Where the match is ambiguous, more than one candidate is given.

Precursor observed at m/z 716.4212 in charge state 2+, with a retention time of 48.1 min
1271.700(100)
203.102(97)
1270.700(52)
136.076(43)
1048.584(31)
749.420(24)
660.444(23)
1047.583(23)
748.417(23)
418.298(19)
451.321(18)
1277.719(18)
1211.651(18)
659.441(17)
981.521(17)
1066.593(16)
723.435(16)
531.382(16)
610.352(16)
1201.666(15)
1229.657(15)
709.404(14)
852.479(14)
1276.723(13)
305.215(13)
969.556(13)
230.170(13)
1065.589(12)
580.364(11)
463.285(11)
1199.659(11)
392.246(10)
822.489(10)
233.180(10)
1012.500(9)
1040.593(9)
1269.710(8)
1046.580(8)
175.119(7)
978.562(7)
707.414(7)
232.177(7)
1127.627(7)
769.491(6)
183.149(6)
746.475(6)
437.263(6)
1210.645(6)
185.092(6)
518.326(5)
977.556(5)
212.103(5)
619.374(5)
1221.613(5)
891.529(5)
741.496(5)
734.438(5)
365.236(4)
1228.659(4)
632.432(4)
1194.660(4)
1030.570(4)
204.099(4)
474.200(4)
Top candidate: (tmtpro)-SAFLEEK(tmtpro) (0.99)
Modifications: a TMTpro tag on the N-terminus and a TMTpro tag on K7
Formula: C53[13C]14H108N10[15N]4O19
Mass error: +0.9 ppm
Intensity explained: 19%
Bond coverage: 6 of 6
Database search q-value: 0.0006
Source protein: Sacsin (Sacs, Q9JLC8)
Species: Mus musculus
Neutral mass: 1430.828 Da
Order taken from the database: none
Fragment annotation:
305.215	tag ion
392.246	b1
451.321	y1
463.285	b2
580.364	y2
610.352	b3
707.414	precursor-H2O 2+
709.404	y3
723.435	b4
822.489	y4
852.479	b5
969.556	y5
981.521	b6
1040.593	y6

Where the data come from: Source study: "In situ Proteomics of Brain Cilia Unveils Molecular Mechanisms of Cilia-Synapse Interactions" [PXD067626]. The origin of the sample is Mus musculus. Recorded for this sample: extract: streptavidin-enriched biotinylated proteins; fraction: fraction 5. The proteins had been digested by trypsin. Peptides were fragmented with HCD.